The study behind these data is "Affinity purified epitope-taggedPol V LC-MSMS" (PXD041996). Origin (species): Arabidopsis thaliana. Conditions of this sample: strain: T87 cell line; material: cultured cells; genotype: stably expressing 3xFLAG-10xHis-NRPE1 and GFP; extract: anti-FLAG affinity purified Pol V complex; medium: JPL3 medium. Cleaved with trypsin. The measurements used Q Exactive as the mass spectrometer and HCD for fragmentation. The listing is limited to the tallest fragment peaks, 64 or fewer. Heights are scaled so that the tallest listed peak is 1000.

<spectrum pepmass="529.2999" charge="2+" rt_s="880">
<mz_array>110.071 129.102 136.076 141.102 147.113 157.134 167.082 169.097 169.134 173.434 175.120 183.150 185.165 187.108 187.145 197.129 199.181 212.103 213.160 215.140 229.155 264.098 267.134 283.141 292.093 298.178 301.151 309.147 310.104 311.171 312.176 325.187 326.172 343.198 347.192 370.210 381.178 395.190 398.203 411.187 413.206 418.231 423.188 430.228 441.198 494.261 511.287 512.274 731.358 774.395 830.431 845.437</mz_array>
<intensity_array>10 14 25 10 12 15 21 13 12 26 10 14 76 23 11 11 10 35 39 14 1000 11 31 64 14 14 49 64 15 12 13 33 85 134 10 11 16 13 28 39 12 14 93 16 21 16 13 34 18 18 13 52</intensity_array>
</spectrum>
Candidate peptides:
1) VLAENLAAEK 90%
Modifications: none
Elemental formula: C46H80N12O16
Monoisotopic mass: 1056.5815 Da
Error: +3.5 ppm
Backbone bonds with an ion: 5 of 9
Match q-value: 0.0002
Neutral mass: 1056.585 Da
Stretches of unproven order: V1-L2, E4-L6, A8-E9
Fragment assignments: 129.102 -> y1-H2O, 147.113 -> y1, 185.165 -> a2, 213.160 -> b2, 347.192 -> y3, 418.231 -> y4, 774.395 -> y7, 845.437 -> y8